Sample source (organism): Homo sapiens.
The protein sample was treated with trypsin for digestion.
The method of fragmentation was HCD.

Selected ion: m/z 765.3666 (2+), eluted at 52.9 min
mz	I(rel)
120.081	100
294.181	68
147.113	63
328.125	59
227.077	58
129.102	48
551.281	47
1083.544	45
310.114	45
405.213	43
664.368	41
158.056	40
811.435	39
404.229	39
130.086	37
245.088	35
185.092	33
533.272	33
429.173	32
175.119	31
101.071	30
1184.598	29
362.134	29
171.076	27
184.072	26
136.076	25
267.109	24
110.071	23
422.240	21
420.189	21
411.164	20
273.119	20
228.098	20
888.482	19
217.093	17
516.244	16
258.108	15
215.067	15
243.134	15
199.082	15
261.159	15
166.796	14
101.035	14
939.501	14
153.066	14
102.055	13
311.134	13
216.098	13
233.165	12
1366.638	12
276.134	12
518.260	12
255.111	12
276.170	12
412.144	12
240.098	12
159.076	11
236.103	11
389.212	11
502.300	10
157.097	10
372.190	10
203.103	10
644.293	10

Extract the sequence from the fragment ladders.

The neutral mass calculated from the precursor m/z 765.3666 and charge 2+ is 1528.719 Da.

y ladder as read from the C-terminus, with water plus a proton (19.018) as the base:
y1 147.113: +128.095 = K
y2 294.181: +147.068 = F
y3 422.240: +128.059 = Q
y4 551.281: +129.041 = E
y5 664.368: +113.087 = L/I
y6 811.435: +147.067 = F
y7 939.501: +128.066 = Q
y9 1083.544: +144.043 = a gap that could be G + S
y10 1184.598: +101.054 = T
Between the last y ion and the whole peptide (MH+): 345.13 = an open gap

b series, read from the N-terminus, beginning at a proton (1.007):
b1 101.035: +100.028 = G with the terminal +43.01
b2 158.056: +57.021 = G
b3 245.088: +87.032 = S

From b 245.088, y 1184.598 and the neutral mass: 101.05 = T

Result: [+43.0058]-GGSTT(144.043 Da)QFLEQFK, incomplete where a mass is shown. L = Leu or Ile.

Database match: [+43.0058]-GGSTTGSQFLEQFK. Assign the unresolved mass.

The gap of 144.043 is GS, calculated 144.053.
Its calculated mass is 1528.716 Da, and the precursor gives 1528.719.

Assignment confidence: confident, 99%
Assigned peaks:
101.04: b1
101.07: imm Q
102.06: imm E
120.08: imm F
129.10: y1-H2O
130.09: y1-NH3
147.11: y1
158.06: b2
159.08: TG internal
185.09: TT-H2O internal
203.10: TT internal
216.10: SQ internal
217.09: a3
227.08: b3-H2O
233.17: FL-CO internal
240.10: EQ-H2O internal
243.13: LE internal
245.09: b3
255.11: GSQ-H2O internal
258.11: EQ internal
261.16: FL internal
273.12: GSQ internal
276.13: QF internal
276.17: y2-H2O
294.18: y2
328.13: b4-H2O
404.23: y3-H2O
405.21: y3-NH3
420.19: GSQF internal
422.24: y3
429.17: b5-H2O
518.26: QFLE internal
533.27: y4-H2O
551.28: y4
664.37: y5
811.44: y6
939.50: y7
1083.54: y9
1184.60: y10